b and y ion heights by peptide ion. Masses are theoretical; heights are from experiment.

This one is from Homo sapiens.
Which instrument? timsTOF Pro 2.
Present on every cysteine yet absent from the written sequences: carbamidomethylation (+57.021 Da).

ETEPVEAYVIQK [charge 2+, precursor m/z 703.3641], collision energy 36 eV
mz 388.255 abund 74 = y3
mz 487.324 abund 79 = y4
mz 556.261 abund 23 = b5
mz 650.387 abund 100 = y5
mz 721.424 abund 77 = y6
mz 850.467 abund 24 = y7
mz 949.535 abund 57 = y8
mz 1018.473 abund 54 = b9
mz 1046.588 abund 50 = y9
mz 1175.631 abund 57 = y10

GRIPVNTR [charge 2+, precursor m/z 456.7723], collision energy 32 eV
mz 214.130 abund 25 = b2
mz 327.214 abund 12 = b3
mz 390.210 abund 26 = y3
mz 489.278 abund 23 = y4
mz 523.335 abund 44 = b5
mz 586.331 abund 100 = y5
mz 637.378 abund 21 = b6
mz 699.415 abund 22 = y6
mz 738.426 abund 34 = b7

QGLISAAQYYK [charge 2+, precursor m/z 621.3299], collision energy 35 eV
mz 299.171 abund 60 = b3
mz 310.176 abund 50 = y2
mz 473.239 abund 58 = y3
mz 601.298 abund 31 = y4
mz 641.362 abund 27 = b7
mz 672.335 abund 60 = y5
mz 743.372 abund 100 = y6
mz 769.420 abund 44 = b8
mz 830.404 abund 37 = y7
mz 943.488 abund 54 = y8
mz 1056.572 abund 71 = y9
mz 1113.594 abund 38 = y10

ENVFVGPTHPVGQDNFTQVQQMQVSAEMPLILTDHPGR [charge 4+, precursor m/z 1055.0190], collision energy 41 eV
mz 244.093 abund 100 = b2
mz 343.161 abund 20 = b3
mz 490.230 abund 46 = b4
mz 491.243 abund 58 = b9^2
mz 559.819 abund 80 = y10^2
mz 581.279 abund 22 = y5
mz 589.298 abund 52 = b5
mz 589.304 abund 76 = b11^2
mz 625.340 abund 71 = y11^2
mz 646.320 abund 7 = b6
mz 682.327 abund 39 = y6
mz 725.380 abund 33 = y13^2
mz 768.896 abund 86 = y14^2
mz 795.411 abund 49 = y7
mz 818.430 abund 23 = y15^2
mz 869.913 abund 45 = b16^2
mz 882.459 abund 93 = y16^2
mz 908.495 abund 42 = y8
mz 920.437 abund 54 = b17^2
mz 947.979 abund 53 = y17^2
mz 1012.009 abund 46 = y18^2
mz 1034.000 abund 34 = b19^2
mz 1076.038 abund 58 = y19^2
mz 1118.632 abund 38 = y10
mz 1125.572 abund 24 = y20^2
mz 1162.059 abund 69 = b21^2
mz 1227.579 abund 38 = b22^2
mz 1291.608 abund 37 = b23^2
mz 1384.658 abund 42 = b25^2

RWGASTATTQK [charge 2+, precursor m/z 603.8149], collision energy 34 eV
mz 376.219 abund 100 = y3
mz 659.326 abund 69 = b6
mz 730.363 abund 77 = b7
mz 831.411 abund 58 = b8
mz 864.442 abund 91 = y9
mz 932.458 abund 63 = b9
mz 1050.521 abund 34 = y10
mz 1060.517 abund 47 = b10

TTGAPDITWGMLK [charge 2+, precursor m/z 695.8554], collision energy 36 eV
mz 260.124 abund 100 = b3
mz 331.161 abund 53 = b4
mz 448.259 abund 33 = y4
mz 634.338 abund 59 = y5
mz 735.386 abund 73 = y6
mz 848.470 abund 23 = y7
mz 943.452 abund 42 = b9
mz 963.497 abund 27 = y8
mz 1060.550 abund 80 = y9
mz 1131.587 abund 26 = y10
mz 1188.608 abund 32 = y11

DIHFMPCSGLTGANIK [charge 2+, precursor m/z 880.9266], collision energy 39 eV
mz 366.177 abund 100 = b3
mz 513.246 abund 9 = b4
mz 603.346 abund 35 = y6
mz 644.286 abund 72 = b5
mz 860.484 abund 27 = y9
mz 901.370 abund 10 = b7
mz 988.402 abund 34 = b8
mz 1020.514 abund 34 = y10
mz 1117.567 abund 42 = y11
mz 1248.608 abund 9 = y12

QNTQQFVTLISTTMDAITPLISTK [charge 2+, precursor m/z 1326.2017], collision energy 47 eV
mz 335.193 abund 100 = y3
mz 658.413 abund 100 = y6
mz 747.342 abund 53 = b6
mz 759.461 abund 44 = y7
mz 846.410 abund 56 = b7
mz 943.582 abund 80 = y9
mz 947.458 abund 12 = b8
mz 1058.609 abund 14 = y10
mz 1060.542 abund 41 = b9
mz 1173.626 abund 33 = b10

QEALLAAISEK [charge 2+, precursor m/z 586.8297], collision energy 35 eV
mz 329.146 abund 71 = b3
mz 363.187 abund 100 = y3
mz 476.271 abund 87 = y4
mz 547.309 abund 78 = y5
mz 555.314 abund 43 = b5
mz 618.346 abund 58 = y6
mz 626.351 abund 34 = b6
mz 731.430 abund 37 = y7
mz 844.514 abund 25 = y8
mz 915.551 abund 30 = y9
mz 1044.594 abund 29 = y10

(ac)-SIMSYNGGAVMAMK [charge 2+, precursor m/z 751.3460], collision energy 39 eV
mz 278.153 abund 61 = y2
mz 349.190 abund 63 = y3
mz 374.174 abund 60 = b3
mz 461.206 abund 64 = b4
mz 480.231 abund 83 = y4
mz 579.299 abund 46 = y5
mz 650.336 abund 32 = y6
mz 707.358 abund 51 = y7
mz 764.379 abund 100 = y8
mz 795.334 abund 41 = b7
mz 852.356 abund 50 = b8
mz 878.422 abund 68 = y9
mz 1041.486 abund 38 = y10
mz 1128.518 abund 24 = y11
mz 1259.558 abund 28 = y12